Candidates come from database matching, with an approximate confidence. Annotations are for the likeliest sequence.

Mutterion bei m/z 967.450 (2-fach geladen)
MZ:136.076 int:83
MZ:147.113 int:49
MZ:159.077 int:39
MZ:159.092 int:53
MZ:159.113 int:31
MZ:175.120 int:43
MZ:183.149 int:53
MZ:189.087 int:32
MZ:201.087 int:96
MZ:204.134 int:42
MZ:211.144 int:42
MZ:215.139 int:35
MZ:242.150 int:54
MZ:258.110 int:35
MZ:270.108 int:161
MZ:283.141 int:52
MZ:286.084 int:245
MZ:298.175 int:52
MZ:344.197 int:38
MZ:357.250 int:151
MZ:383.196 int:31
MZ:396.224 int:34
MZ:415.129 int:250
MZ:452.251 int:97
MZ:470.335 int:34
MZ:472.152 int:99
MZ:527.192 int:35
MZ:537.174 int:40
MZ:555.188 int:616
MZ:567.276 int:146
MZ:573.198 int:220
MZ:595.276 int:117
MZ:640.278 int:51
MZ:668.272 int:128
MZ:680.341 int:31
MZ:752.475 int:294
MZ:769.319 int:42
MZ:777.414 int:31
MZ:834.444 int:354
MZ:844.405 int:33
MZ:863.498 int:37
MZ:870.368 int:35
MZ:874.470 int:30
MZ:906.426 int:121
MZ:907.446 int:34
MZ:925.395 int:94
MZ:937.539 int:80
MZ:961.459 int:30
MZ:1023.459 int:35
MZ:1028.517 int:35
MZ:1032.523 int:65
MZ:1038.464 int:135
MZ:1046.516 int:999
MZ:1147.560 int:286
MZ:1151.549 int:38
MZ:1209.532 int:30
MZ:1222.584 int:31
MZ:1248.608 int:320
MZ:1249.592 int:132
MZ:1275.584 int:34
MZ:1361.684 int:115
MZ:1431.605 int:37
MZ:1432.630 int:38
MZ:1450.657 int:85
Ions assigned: 147.11 (y1 +K), 204.13 (y2 +G), 452.25 (y4 +FT), 567.28 (y5 +D), 777.41 (y7 +PI), 834.44 (y8 +G), 1046.52 (y10 +PD), 1147.56 (y11 +T), 1248.61 (y12 +T), 1361.68 (y13 +I), 286.08 (b3 +C[Pyro-carbamidomethyl]AA), 415.13 (b4 +E), 472.15 (b5 +G), 573.20 (b6 +T), 1028.52 (y10-H2O), 555.19 (b6-H2O), 668.27 (b7-H2O), 769.32 (b8-H2O), 870.37 (b9-H2O), 159.08 (internal GT), 183.15 (internal PI-CO), 201.09 (internal AE), 211.14 (internal PI), 215.14 (internal TI), 258.11 (internal AEG), 270.11 (internal PDG), 383.20 (internal DGPI), 595.28 (internal PDGPID)
Suggested sequence: C[Pyro-carbamidomethyl]AAEGTITTPDGPIDFTGK, likely, 70%
Measured neutral mass: 1932.885 Da

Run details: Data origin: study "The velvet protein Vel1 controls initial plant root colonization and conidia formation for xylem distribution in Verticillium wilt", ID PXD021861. Species of origin: Verticillium dahliae JR2. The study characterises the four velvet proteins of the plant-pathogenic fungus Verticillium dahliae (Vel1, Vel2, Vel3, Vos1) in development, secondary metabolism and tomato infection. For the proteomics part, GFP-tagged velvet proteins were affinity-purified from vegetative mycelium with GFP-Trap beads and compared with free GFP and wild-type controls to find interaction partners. The sample: strain: JR2; material: mycelium; medium: potato dextrose medium; time: 72 h growth; extract: GFP-Trap affinity pull-down. The peptides result from digestion with trypsin. The instrument was Q Exactive HF. These are deconvoluted peaks, so an ion of higher charge, the precursor included, can appear at its 1+ m/z.